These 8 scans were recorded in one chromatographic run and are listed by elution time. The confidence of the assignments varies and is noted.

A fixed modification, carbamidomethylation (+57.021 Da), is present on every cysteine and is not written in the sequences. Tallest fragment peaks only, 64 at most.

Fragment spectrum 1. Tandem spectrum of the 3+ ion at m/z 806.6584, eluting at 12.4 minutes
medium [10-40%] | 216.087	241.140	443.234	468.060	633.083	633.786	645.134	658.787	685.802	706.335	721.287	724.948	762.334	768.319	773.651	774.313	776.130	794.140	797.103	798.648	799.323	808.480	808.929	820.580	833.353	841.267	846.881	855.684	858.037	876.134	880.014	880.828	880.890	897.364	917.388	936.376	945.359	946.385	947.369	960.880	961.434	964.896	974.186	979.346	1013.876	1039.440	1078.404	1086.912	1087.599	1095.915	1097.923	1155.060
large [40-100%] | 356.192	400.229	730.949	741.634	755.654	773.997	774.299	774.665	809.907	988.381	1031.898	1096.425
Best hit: VQQSSESSTSS(ph)PS(ph)QHEATPGAR
Probability correct: 15%
Alternatives: VQQSSESSTSS(ph)PSQHEAT(ph)PGAR, 10%; VQQSSESSTS(ph)S(ph)PSQHEATPGAR, 10%; VQQSSESSTSSPS(ph)QHEAT(ph)PGAR, 5%
The doubt is over which residue is modified.
Fragment assignments under the best match:
356.19  b3
400.23  y4
443.23  b4
730.95  y20+++
774.00  precursor-H3PO4+++
833.35  b8
917.39  b9-NH3
960.88  b18-H3PO4++
988.38  y18++
1031.90  y19++
1078.40  b20-NH3++
1086.91  b20++
1095.92  y20++
1096.43  y20++ 13C

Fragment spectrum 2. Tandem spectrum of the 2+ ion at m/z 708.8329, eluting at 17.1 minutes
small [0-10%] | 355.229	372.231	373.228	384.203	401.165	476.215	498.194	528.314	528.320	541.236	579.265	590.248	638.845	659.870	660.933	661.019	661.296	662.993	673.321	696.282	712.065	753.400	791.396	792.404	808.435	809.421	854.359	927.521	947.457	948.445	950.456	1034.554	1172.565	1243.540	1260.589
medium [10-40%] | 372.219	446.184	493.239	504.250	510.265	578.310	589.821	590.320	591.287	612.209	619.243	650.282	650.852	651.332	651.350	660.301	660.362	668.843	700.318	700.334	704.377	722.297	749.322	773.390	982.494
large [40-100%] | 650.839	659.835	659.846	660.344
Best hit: RYPSSISSS(ph)PQK
Probability correct: 70%
Alternatives: RYPSSISS(ph)SPQK, 25%
The doubt is over which residue is modified.
Fragment assignments under the best match:
372.22  y3
504.25  b4
591.29  b5
659.85  precursor-H3PO4++
660.34  precursor-H3PO4++ 13C
700.32  precursor-NH3++
704.38  b6
773.39  b7-H2O
791.40  b7
947.46  b9-H3PO4
1172.57  b11-H3PO4

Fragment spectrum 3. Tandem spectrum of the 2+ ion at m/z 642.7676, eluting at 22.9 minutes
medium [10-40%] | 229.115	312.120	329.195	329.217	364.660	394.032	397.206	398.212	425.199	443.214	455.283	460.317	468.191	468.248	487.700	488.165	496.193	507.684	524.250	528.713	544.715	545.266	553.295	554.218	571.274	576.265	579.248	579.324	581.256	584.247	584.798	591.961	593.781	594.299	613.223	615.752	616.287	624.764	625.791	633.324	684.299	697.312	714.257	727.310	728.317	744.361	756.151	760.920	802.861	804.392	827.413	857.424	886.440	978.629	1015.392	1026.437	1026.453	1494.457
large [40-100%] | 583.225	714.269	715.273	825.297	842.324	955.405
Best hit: EEALQMSS(ph)PGR
Probability correct: 99%
Alternatives: none close
Modified residues: phosphorylation on S8; Intensity explained: 42%; Residues whose order the peaks leave open: P9-R11
Fragment assignments:
312.12  b3-H2O
329.20  y3
398.21  y4-H3PO4
425.20  b4-H2O
443.21  b4
496.19  y4
571.27  b5
583.23  y5
593.78  precursor-H3PO4++
616.29  y6-H3PO4
684.30  b6-H2O
714.27  y6
825.30  y7-NH3
842.32  y7
857.42  y8-H3PO4
955.41  y8
1026.44  y9

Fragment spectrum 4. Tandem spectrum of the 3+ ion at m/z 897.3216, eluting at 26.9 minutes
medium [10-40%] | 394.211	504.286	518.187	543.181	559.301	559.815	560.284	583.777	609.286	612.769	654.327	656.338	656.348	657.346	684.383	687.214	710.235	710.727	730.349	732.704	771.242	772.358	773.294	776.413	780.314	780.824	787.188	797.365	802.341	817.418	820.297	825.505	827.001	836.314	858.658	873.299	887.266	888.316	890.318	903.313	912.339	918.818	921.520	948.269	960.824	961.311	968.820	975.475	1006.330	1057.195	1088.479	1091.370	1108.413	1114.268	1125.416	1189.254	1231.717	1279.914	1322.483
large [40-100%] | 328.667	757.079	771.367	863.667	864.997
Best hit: NYAGEEEEEGSGS(ph)S(ph)EGFDPPATDR
Probability correct: 25%
Alternatives: NYAGEEEEEGS(ph)GSS(ph)EGFDPPATDR, 25%; NYAGEEEEEGS(ph)GS(ph)SEGFDPPATDR, 5%
The doubt is over which residue is modified.
Fragment assignments under the best match:
518.19  b5-NH3
656.34  y6
771.37  y7
820.30  y15++
1108.41  b10

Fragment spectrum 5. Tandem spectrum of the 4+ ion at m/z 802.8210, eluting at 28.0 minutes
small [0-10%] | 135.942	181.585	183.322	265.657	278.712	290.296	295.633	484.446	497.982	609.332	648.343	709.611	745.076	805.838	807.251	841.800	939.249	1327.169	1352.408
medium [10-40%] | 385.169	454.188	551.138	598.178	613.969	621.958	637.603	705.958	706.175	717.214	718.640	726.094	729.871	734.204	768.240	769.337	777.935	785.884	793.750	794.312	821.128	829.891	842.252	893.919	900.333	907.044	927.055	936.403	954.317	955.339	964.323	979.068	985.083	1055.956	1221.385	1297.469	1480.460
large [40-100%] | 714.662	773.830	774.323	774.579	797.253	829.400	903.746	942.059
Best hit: GTEPS(ph)TDGETS(ph)EAESNYSVSEHHDTILR
Probability correct: 40%
Alternatives: GTEPS(ph)TDGET(ph)SEAESNYSVSEHHDTILR, 10%; GTEPS(ph)T(ph)DGETSEAESNYSVSEHHDTILR, 10%; GT(ph)EPSTDGETS(ph)EAESNYSVSEHHDTILR, 10%
The doubt is over which residue is modified.
Fragment assignments under the best match:
385.17  b4
454.19  b5-H3PO4
718.64  y18+++
768.24  b7
785.88  y13++
807.25  b8-H2O
829.40  y14++
893.92  y15++
954.32  b9

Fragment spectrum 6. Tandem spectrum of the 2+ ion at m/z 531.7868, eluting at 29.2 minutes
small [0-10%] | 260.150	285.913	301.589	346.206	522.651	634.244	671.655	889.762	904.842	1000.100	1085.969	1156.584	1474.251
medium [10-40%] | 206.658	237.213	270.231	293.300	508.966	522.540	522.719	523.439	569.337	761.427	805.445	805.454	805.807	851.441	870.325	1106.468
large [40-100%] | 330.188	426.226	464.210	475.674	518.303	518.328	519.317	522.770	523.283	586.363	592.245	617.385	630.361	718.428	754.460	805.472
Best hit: QESTVMVLR
Probability correct: 90%
Alternatives: none close
Modified residues: none; Intensity explained: 18%; Residues whose order the peaks leave open: Q1-E2, M6-R9
Fragment assignments:
518.30  y4
522.77  precursor-H2O++
617.39  y5
718.43  y6
805.45  y7

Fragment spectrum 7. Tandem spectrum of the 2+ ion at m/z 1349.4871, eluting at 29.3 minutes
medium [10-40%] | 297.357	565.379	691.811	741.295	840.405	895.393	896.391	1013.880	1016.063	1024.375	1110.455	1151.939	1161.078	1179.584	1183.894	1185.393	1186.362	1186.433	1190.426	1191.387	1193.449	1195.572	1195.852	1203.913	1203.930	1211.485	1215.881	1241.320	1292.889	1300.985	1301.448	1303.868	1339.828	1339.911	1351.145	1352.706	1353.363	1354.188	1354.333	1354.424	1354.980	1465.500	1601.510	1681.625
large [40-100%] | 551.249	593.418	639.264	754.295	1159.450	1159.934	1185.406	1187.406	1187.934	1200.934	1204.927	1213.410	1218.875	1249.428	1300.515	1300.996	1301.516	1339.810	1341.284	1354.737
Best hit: YEPYGMY(ph)SDDDANSDASSVCSER
Probability correct: 40%
Alternatives: YEPYGMYS(ph)DDDANSDASSVCSER, 10%
The doubt is over which residue is modified.
Fragment assignments under the best match:
741.30  b6
895.39  y8
1186.36  b9
1211.49  y11
1300.52  precursor-H3PO4++
1601.51  b13

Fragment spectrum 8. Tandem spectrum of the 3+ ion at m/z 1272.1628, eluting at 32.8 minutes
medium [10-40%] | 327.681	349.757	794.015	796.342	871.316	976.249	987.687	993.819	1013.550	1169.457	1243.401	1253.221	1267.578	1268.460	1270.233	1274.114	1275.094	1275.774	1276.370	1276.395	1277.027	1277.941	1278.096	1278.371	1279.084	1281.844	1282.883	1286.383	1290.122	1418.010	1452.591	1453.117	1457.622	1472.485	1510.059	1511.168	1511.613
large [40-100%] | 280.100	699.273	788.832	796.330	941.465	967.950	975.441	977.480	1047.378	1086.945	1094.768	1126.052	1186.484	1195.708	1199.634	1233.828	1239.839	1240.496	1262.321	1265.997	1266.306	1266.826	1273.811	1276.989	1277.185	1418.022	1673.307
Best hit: GSAPHSES(ph)DLPEQEEEILGSDDDEQEDPNDYCK
Probability correct: 25%
Alternatives: GSAPHS(ph)ESDLPEQEEEILGSDDDEQEDPNDYCK, 20%; GS(ph)APHSESDLPEQEEEILGSDDDEQEDPNDYCK, 10%
The doubt is over which residue is modified.
Fragment assignments under the best match:
699.27  y5
796.33  y6
1086.95  b20++
1452.59  b26++
1510.06  b27++

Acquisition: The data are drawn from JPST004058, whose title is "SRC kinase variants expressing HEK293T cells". Biological source: Homo sapiens. Recorded for this sample: strain: HEK293T; material: cell lysate; extract: TiO2 phosphopeptide enrichment. Protease used: trypsin.